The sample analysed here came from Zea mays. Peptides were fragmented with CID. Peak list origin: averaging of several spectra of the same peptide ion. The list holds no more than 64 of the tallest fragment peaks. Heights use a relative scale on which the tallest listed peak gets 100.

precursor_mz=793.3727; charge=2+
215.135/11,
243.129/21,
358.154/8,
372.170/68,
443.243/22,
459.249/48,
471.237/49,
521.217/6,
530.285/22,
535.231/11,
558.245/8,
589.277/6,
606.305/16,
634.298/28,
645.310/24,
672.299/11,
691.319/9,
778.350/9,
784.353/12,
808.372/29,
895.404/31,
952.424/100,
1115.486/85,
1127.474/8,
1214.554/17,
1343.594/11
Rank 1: LEEVYGSYDAPSQK
Conf.: 99%
Monoisotopic mass: 1584.7308 Da
Share of listed intensity explained: 97%
Order taken from the database: L1-E2, P11-K14
Peak annotations:
215.135/11 a2,
243.129/21 b2,
358.154/8 int(EEV),
372.170/68 b3,
443.243/22 a4,
459.249/48 y4,
471.237/49 b4,
521.217/6 int(EEVY),
530.285/22 y5,
535.231/11 unknown,
558.245/8 y10²⁺,
589.277/6 unknown,
606.305/16 a5,
634.298/28 b5,
645.310/24 y6,
672.299/11 y12²⁺,
691.319/9 b6,
778.350/9 b7,
784.353/12 precursor-H2O²⁺,
808.372/29 y7,
895.404/31 y8,
952.424/100 y9,
1115.486/85 y10,
1127.474/8 b10,
1214.554/17 y11,
1343.594/11 y12